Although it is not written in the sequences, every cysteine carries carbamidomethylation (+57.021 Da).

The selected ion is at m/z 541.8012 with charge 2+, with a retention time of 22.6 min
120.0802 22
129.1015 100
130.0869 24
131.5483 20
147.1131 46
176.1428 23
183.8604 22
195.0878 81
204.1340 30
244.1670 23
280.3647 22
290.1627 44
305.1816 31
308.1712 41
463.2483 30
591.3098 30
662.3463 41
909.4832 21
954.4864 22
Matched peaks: y1+ (147.1131), y2+ (204.1340), y3+ (305.1816), y5+ (463.2483), y7+ (591.3098), y8+ (662.3463), b2+ (195.0878), b3+ (308.1712), y1-H2O+ (129.1015), y1-NH3+ (130.0869), b3-H2O+ (290.1627)
Candidate: HGLIAGATGTGK
Confidence: confident, 99%
Modified residues: none
Theoretical neutral mass: 1081.5880 Da
Intensity explained: 74%
Backbone bonds with an ion: 8 of 11
From protein: Helicase HerA-like C-terminal domain-containing protein (lpg0269, Q5ZYU2)
Residues: 65-76
Taxon: Legionella pneumophila
Precursor neutral mass: 1081.588 Da

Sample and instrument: The study's record names Legionella pneumophila subsp. pneumophila and Legionella pneumophila subsp. pneumophila str. Philadelphia 1. Conditions of this sample: strain: Philadelphia 1 (ATCC 33152); extract: StrepXT affinity purification, SDS-PAGE gel band. Protease for the digest: trypsin. The measurements were made on Orbitrap Exploris 240.